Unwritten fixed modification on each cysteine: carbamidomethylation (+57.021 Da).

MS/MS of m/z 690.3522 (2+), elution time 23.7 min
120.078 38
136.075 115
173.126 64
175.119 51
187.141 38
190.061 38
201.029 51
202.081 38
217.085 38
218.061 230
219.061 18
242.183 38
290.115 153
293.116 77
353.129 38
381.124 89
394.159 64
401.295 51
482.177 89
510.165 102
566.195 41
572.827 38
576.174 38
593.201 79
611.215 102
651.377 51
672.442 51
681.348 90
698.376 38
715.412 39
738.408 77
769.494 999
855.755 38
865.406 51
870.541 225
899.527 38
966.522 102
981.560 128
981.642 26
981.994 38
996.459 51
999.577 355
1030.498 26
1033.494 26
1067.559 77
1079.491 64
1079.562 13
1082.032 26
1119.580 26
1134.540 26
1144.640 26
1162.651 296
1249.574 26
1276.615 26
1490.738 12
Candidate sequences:
* GCYETPGLTILR (0.95)
Modifications: only the fixed ones
Theoretical neutral mass: 1378.6915 Da
Precursor mass error: -1.2 ppm
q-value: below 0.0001
Observed mass: 1378.690 Da
Residues the ladder does not order: G1-C2, G7-L11
Fragment annotation: y7 = 769.494 | y9 = 999.577 | y10 = 1162.651 | b2 = 218.061 | y8 = 870.541 | imm Y = 136.075 | b5 = 611.215 | b4 = 510.165 | precursor-H2O++ = 681.348 | b3 = 381.124 | b5-H2O = 593.201 | int. YE = 293.116 | int. YET = 394.159 | y1 = 175.119 | y6 = 672.442 | a3 = 353.129 | y10-H2O++ = 572.827 | y10-H2O = 1144.640

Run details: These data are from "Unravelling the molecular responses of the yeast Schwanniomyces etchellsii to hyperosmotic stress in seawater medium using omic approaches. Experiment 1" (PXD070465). Experimental condition: organism: Schwanniomyces etchellsii; strain: CECT 11406; material: yeast cells. Proteins were digested with trypsin. Instrument: TripleTOF 6600+.